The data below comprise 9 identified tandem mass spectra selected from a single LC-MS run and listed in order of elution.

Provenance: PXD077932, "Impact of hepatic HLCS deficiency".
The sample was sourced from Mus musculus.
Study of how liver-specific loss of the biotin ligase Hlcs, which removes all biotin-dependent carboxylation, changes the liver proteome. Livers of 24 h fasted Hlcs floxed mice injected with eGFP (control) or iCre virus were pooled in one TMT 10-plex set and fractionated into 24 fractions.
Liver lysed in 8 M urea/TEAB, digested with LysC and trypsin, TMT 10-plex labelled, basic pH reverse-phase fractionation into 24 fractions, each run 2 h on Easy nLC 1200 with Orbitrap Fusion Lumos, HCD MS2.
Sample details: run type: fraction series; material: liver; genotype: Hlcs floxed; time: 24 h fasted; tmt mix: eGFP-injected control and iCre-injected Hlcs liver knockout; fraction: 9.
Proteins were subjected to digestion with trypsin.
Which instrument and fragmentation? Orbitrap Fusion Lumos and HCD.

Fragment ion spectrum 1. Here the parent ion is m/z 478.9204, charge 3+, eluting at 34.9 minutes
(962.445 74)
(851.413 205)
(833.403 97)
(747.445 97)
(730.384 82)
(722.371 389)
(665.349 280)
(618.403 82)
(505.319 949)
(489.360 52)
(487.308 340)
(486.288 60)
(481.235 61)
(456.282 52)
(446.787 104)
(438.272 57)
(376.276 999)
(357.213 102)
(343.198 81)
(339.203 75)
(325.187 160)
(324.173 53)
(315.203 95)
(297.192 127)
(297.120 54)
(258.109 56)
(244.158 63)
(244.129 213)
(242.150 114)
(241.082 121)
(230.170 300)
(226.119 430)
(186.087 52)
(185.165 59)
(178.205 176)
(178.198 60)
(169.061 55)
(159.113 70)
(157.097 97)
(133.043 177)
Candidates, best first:
- VGSVLQEGC[Carbamidomethyl]EK[TMT6plex] | 99%
Mods: carbamidomethylation on C9 and a TMT 6/10/11-plex tag on K11
Mass error: +0.5 ppm
Matched intensity: 80%
Cleavages seen: 9 of 10
Residues the ladder does not order: V1-G2
Ion assignments: 376.276: y1; 505.319: y2; 226.119: b3-H2O; 722.371: y4; 487.308: y2-H2O; 230.170: tag ion; 665.349: y3; 244.129: b3; 851.413: y5; 133.043: immonium C(cam); 325.187: b4-H2O; 242.150: LQ internal; 357.213: GSVL internal; 157.097: b2; 833.403: y5-H2O; 315.203: a4; 343.198: b4; 962.445: y6-NH3; 244.158: y2-H2O²⁺; 481.235: y6-H2O²⁺; 438.272: b5-H2O; 258.109: QE internal; 324.173: y3-H2O²⁺; 456.282: b5

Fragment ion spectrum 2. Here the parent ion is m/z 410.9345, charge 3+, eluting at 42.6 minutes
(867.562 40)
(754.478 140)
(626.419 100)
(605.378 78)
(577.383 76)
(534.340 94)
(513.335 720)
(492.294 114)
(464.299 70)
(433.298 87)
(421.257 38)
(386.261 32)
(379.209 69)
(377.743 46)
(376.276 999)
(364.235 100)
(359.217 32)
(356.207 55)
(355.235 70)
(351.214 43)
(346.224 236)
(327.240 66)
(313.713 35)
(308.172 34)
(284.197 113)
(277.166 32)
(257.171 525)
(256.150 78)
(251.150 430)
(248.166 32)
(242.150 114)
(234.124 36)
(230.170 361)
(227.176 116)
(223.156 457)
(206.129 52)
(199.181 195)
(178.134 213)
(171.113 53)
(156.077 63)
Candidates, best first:
- HLLLGAIHK[TMT6plex] | 99%
Mods: a TMT 6/10/11-plex tag on K9
Mass error: +0.4 ppm
Matched intensity: 83%
Cleavages seen: 7 of 8
Residues the ladder does not order: H1-L2
Ion assignments: 376.276: y1; 513.335: y2; 257.171: y2²⁺; 223.156: a2; 251.150: b2; 230.170: tag ion; 346.224: b3-H2O; 199.181: LL-CO internal; 754.478: y5; 227.176: LL internal; 242.150: LGA internal; 284.197: LLG internal; 364.235: b3; 626.419: y3; 534.340: b5; 605.378: b6; 577.383: a6; 355.235: LLGA internal; 379.209: GAIH internal; 171.113: LG internal; 377.743: y5²⁺; 867.562: y6; 313.713: y3²⁺

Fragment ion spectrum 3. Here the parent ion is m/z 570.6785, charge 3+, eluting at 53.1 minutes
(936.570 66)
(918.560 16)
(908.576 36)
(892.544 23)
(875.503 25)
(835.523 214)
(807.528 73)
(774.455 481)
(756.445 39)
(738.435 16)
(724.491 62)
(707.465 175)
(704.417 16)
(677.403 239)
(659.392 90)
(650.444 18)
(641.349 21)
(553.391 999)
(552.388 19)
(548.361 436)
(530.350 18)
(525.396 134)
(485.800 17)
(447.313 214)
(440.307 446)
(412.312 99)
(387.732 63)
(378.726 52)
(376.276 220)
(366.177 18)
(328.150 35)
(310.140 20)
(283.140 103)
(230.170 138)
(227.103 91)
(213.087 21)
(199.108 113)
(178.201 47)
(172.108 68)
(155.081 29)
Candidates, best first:
- [TMT6plex]-PLLPGQTPETAK[TMT6plex] | 99%
Mods: a TMT 6/10/11-plex tag on the N-terminus and a TMT 6/10/11-plex tag on K12
Mass error: +0.4 ppm
Matched intensity: 93%
Cleavages seen: 10 of 11
Residues the ladder does not order: P1-L2
Ion assignments: 553.391: b3; 774.455: y5; 440.307: b2; 548.361: y3; 677.403: y4; 376.276: y1; 447.313: y2; 835.523: b6; 707.465: b5; 230.170: tag ion; 525.396: a3; 199.108: TP internal; 283.140: PGQ internal; 412.312: a2; 227.103: PE internal; 659.392: y4-H2O; 807.528: a6; 936.570: b7; 387.732: y5²⁺; 378.726: y5-H2O²⁺; 756.445: y5-H2O; 908.576: a7; 328.150: TPE internal; 155.081: PG internal; 875.503: y6; 310.140: TPE-H2O internal; 650.444: b4; 530.350: y3-H2O; 918.560: b7-H2O

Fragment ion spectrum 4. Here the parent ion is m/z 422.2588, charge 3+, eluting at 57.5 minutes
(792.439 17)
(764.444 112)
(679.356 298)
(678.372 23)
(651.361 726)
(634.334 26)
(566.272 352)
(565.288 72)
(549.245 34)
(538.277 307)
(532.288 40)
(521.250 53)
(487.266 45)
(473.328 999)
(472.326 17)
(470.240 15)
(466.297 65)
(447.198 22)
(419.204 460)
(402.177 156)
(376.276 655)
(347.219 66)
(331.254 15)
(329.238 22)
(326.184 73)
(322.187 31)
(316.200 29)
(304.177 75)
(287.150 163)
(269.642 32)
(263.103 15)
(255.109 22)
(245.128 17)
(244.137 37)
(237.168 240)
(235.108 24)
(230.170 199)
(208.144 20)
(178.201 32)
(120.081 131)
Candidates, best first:
- FRDFLLPK[TMT6plex] | 99%
Mods: a TMT 6/10/11-plex tag on K8
Mass error: +0.3 ppm
Matched intensity: 87%
Cleavages seen: 6 of 7
Residues the ladder does not order: F1-R2
Ion assignments: 473.328: y2; 651.361: a5; 376.276: y1; 419.204: b3; 566.272: b4; 538.277: a4; 679.356: b5; 237.168: y2²⁺; 230.170: tag ion; 287.150: b2-NH3; 402.177: b3-NH3; 120.081: immonium F; 764.444: a6; 304.177: b2; 532.288: RDFL internal; 549.245: b4-NH3; 235.108: DF-CO internal; 792.439: b6; 263.103: DF internal

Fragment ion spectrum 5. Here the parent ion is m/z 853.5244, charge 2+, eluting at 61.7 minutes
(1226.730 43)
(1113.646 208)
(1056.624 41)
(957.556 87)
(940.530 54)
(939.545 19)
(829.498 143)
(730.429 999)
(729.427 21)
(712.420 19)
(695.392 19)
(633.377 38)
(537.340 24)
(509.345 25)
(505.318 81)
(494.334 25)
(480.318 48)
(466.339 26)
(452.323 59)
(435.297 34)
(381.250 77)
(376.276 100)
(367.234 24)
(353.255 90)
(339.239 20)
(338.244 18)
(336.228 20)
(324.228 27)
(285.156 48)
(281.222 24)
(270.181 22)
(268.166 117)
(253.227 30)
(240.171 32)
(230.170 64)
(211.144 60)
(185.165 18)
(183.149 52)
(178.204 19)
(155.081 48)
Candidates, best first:
- VLGPLIGVQVPQEK[TMT6plex] | 99%
Mods: a TMT 6/10/11-plex tag on K14
Mass error: +0.1 ppm
Matched intensity: 86%
Cleavages seen: 11 of 13
Residues the ladder does not order: V1-G3
Ion assignments: 730.429: y4; 1113.646: y8; 829.498: y5; 268.166: LGP internal; 376.276: y1; 957.556: y6; 505.318: y2; 381.250: LGPL internal; 230.170: tag ion; 211.144: PL internal; 452.323: a5; 940.530: y6-NH3; 183.149: PL-CO internal; 480.318: b5; 155.081: GP internal; 285.156: GVQ internal; 1226.730: y9; 1056.624: y7; 633.377: y3; 324.228: PLI internal; 367.234: b4; 270.181: b3; 339.239: a4; 712.420: y4-H2O; 939.545: y6-H2O; 185.165: a2

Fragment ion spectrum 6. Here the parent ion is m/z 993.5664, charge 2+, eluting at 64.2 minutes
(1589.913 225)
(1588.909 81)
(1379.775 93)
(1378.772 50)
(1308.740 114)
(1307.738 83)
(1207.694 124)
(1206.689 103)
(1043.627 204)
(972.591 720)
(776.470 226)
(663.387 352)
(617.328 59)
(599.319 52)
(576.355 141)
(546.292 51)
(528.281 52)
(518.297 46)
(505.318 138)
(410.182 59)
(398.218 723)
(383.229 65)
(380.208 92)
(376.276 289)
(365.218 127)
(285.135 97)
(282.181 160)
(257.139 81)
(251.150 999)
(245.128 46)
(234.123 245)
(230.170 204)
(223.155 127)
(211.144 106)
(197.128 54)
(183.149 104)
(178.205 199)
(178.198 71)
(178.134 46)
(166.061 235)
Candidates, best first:
- IHFPLATYAPVISAEK[TMT6plex] | 99%
Mods: a TMT 6/10/11-plex tag on K16
Mass error: -0.3 ppm
Matched intensity: 79%
Cleavages seen: 12 of 15
Residues the ladder does not order: I1-H2, P4-L5, P10-V11
Ion assignments: 251.150: b2; 398.218: b3; 972.591: y7; 663.387: y4; 376.276: y1; 776.470: y5; 230.170: tag ion; 1043.627: y8; 282.181: PLA internal; 576.355: y3; 505.318: y2; 223.155: a2; 1207.694: y9 13C; 1308.740: y10 13C; 211.144: PL internal; 183.149: PL-CO internal; 1206.689: y9; 285.135: HF internal; 380.208: b3-H2O; 1307.738: y10; 257.139: HF-CO internal; 1588.909: y13; 383.229: PLAT internal; 617.328: PLATYA internal; 197.128: PV internal; 546.292: PLATY internal; 1378.772: y11; 245.128: FP internal

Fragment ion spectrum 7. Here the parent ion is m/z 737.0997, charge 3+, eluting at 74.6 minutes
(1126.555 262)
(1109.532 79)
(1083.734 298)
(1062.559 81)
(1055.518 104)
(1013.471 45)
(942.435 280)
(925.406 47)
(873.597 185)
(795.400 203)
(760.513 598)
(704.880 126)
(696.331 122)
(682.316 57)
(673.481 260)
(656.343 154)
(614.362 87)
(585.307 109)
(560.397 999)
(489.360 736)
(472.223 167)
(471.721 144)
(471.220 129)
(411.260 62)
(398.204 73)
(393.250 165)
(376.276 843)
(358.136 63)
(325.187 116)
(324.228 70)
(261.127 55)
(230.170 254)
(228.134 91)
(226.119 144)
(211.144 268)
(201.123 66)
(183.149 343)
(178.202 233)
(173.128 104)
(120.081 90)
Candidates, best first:
- INQDPQVM[Oxidation]LAPLISIALK[TMT6plex] | 99%
Mods: oxidation on M8 and a TMT 6/10/11-plex tag on K18
Mass error: +0.8 ppm
Matched intensity: 88%
Cleavages seen: 13 of 17
Residues the ladder does not order: I1-N2, Q3-D4, P5-Q6, P11-L12
Ion assignments: 560.397: y3; 376.276: y1; 489.360: y2; 760.513: y5; 183.149: PL-CO internal; 1083.734: y8; 942.435: b8; 211.144: PL internal; 1126.555: b10; 673.481: y4; 230.170: tag ion; 795.400: b7; 873.597: y6; 472.223: PQVM[Oxidation] internal; 656.343: PQVM[Oxidation]LA internal; 226.119: PQ internal; 471.220: b4; 696.331: b6; 325.187: PQV internal; 585.307: PQVM[Oxidation]L internal; 1055.518: b9; 173.128: IS-CO internal; 228.134: b2; 1062.559: b10-CH4SO; 1109.532: b10-NH3; 324.228: PLI internal; 201.123: IS internal; 358.136: NQD internal; 411.260: PLIS internal; 261.127: M[Oxidation]L internal; 925.406: b8-NH3

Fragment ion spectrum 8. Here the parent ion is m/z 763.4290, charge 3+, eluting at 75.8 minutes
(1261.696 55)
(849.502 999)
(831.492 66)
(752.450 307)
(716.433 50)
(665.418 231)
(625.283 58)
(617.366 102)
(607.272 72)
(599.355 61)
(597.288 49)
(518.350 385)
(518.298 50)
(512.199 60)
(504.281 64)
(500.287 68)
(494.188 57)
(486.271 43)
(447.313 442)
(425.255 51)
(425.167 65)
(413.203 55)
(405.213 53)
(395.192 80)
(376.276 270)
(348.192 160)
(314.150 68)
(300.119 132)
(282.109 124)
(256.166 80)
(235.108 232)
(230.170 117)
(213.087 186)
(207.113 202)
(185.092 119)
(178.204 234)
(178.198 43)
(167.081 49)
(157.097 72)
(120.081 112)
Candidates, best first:
- SFLIGVVVPDPDSLPSFAAK[TMT6plex] | 99%
Mods: a TMT 6/10/11-plex tag on K20
Mass error: -0.7 ppm
Matched intensity: 88%
Cleavages seen: 12 of 19
Residues the ladder does not order: S1-F2, I4-G5, V8-D10, P11-L14
Ion assignments: 849.502: y6; 447.313: y2; 518.350: y3; 752.450: y5; 376.276: y1; 235.108: b2; 665.418: y4; 207.113: a2; 213.087: PD internal; 348.192: b3; 300.119: PDS internal; 282.109: PDS-H2O internal; 185.092: PS internal; 230.170: tag ion; 120.081: immonium F; 617.366: b6; 256.166: GVV internal; 157.097: GV internal; 500.287: b5-H2O; 831.492: y6-H2O; 425.167: PDPD internal; 599.355: b6-H2O; 512.199: PDPDS internal; 625.283: PDPDSL internal; 413.203: PDSL internal; 1261.696: y10; 425.255: y6²⁺; 518.298: b5; 716.433: b7; 167.081: PS-H2O internal; 597.288: PDSLPS internal

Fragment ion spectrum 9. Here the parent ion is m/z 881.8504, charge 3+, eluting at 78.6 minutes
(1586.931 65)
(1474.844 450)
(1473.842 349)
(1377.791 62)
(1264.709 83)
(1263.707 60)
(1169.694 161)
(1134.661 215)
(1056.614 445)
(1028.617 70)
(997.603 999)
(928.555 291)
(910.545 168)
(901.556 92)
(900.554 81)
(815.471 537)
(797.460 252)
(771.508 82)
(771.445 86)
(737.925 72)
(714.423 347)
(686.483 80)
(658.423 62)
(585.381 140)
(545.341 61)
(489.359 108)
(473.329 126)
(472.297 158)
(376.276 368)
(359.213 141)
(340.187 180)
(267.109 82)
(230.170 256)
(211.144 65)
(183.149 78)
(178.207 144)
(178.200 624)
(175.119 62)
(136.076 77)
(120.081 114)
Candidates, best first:
- [TMT6plex]-EILETIQLPLEHPELLSLGLR with an M+1 precursor | 99%
Mods: a TMT 6/10/11-plex tag on the N-terminus
Matched intensity: 76%
Cleavages seen: 16 of 20
Residues the ladder does not order: P9-L10, S17-L20
Ion assignments: 997.603: y9; 815.471: b5; 1474.844: y13 13C; 1056.614: b7; 1473.842: y13; 714.423: b4; 928.555: b6; 230.170: tag ion; 797.460: b5-H2O; 1134.661: y10; 340.187: PLE internal; 910.545: b6-H2O; 1169.694: b8; 472.297: b2; 359.213: b1; 585.381: b3; 901.556: y8 13C; 1264.709: y11 13C; 267.109: EH internal; 771.508: y7; 900.554: y8; 183.149: LP-CO internal; 1028.617: a7; 1586.931: y14; 211.144: LP internal; 658.423: y6; 175.119: y1; 545.341: y5; 1263.707: y11